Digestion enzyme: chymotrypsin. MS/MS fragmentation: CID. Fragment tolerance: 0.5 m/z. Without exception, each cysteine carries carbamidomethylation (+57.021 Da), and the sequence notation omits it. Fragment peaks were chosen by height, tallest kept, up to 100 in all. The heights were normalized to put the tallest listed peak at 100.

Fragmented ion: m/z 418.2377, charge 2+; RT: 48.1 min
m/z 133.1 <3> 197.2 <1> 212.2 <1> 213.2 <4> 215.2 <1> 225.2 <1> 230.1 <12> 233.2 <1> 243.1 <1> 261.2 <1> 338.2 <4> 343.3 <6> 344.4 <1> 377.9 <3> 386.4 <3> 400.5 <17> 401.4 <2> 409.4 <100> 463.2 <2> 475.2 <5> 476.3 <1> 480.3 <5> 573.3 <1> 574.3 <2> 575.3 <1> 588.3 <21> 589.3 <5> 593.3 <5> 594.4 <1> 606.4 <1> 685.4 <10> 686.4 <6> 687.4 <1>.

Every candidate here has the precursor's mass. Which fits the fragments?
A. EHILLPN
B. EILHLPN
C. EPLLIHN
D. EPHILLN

It's B: EILHLPN.

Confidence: confident
Peak identities:
* 133.1 = y1
* 230.1 = y2
* 343.3 = y3
* 480.3 = y4
* 593.3 = y5
* 606.4 = b5
* 213.2 = y2-17
* 463.2 = y4-17
* 338.2 = b3-18
* 475.2 = b4-18
* 588.3 = b5-18
* 685.4 = b6-18
* 409.4 = precursor-18^2
* 476.3 = b4-18 iso1
* 589.3 = b5-18 iso1
* 594.4 = y5 iso1